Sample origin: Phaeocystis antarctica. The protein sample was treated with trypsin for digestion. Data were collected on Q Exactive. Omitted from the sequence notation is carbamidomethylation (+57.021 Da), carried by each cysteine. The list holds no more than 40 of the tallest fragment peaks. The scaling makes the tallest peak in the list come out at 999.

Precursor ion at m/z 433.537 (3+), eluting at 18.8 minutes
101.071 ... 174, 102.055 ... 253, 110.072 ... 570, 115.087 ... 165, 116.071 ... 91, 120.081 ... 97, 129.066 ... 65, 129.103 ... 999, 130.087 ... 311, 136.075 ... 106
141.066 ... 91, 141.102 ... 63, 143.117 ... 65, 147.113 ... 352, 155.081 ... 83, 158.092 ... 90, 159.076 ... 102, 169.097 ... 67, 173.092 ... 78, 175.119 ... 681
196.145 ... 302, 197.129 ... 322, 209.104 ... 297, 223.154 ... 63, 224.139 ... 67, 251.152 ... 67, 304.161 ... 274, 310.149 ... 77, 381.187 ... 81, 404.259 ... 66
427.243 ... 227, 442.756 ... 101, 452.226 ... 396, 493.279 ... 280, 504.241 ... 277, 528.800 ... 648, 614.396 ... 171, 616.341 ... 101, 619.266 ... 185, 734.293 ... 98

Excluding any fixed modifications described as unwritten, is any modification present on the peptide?
No, none.

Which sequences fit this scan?
AHTAAIDDAEER [high, 99%]

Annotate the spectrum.
175.119 y1, 110.072 imm H, 452.226 b5, 209.104 b2, 504.241 y4, 304.161 y2, 102.055 imm E, 619.266 y5, 734.293 y6, 158.092 y1-NH3, 381.187 b4, 310.149 b3

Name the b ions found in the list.
b2, b3, b4 and b5.